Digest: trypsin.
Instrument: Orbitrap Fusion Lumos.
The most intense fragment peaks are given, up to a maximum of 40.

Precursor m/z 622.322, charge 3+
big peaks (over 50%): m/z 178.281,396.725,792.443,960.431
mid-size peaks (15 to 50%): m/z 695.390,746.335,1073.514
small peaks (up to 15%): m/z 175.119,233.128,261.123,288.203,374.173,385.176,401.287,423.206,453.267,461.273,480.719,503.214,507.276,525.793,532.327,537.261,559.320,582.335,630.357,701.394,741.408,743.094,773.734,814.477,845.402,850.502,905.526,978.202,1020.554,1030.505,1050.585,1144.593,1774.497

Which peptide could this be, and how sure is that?
1) KDPFEEVDLPYMLLR | high

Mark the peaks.
175.119 [y1] | 288.203 [y2] | 401.287 [y3] | 532.327 [y4] | 695.390 [y5] | 792.443 [y6] | 396.725 [y6++] | 905.526 [y7] | 453.267 [y7++] | 1020.554 [y8] | 746.335 [b6] | 845.402 [b7] | 423.206 [b7++] | 960.431 [b8] | 480.719 [b8++] | 1073.514 [b9] | 537.261 [b9++] | 233.128 [PY-CO internal] | 261.123 [PY internal] | 374.173 [PFE internal] | 503.214 [PFEE internal]